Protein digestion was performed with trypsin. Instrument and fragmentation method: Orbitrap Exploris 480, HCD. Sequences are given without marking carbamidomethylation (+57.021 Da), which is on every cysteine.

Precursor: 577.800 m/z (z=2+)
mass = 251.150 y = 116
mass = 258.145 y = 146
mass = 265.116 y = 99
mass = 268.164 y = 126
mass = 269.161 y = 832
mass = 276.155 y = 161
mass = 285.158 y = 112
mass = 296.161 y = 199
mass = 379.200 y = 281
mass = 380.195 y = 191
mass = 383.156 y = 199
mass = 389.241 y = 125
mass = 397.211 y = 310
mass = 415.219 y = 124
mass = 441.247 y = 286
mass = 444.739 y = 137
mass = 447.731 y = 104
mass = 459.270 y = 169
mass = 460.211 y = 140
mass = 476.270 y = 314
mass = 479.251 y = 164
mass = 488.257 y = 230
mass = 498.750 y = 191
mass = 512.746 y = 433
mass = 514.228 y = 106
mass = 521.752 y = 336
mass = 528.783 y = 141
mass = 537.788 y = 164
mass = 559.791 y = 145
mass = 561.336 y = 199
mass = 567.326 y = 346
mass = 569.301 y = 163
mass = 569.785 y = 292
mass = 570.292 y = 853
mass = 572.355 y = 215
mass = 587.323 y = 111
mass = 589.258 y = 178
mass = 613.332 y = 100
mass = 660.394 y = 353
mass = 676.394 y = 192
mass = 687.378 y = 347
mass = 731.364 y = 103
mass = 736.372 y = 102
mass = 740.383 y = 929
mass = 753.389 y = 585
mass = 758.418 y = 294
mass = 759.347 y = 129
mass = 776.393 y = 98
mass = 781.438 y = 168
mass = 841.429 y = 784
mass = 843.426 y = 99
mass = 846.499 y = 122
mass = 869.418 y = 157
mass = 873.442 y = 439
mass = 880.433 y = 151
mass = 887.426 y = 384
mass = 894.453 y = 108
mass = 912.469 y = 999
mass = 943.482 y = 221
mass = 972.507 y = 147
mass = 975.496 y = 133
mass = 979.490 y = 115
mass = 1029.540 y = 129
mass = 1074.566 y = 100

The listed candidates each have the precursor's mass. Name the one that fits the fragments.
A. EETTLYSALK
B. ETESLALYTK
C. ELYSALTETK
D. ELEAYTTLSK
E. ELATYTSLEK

E, namely ELATYTSLEK. How many b and y ions match? 0 for A, 0 for B, 1 for C, 1 for D and 7 for E.

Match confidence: very strong, 99%
Annotated peaks: y(2) = 276.155, y(3) = 389.241, y(4) = 476.270, y(6) = 740.383, y(7) = 841.429, y(8) = 912.469, b(4) = 415.219, y(2)-H2O = 258.145, y(8)-H2O = 894.453, y(8)-H2O²⁺ = 447.731, b(3)-H2O = 296.161, b(4)-H2O = 397.211
Likely also present: TAHRPLPDSVVTVDVK, 3+, precursor 578.66. Ions: y(6) = 660.394, b(6) = 676.394, y(8) = 846.499, b(9) = 975.496, b(10) = 1074.566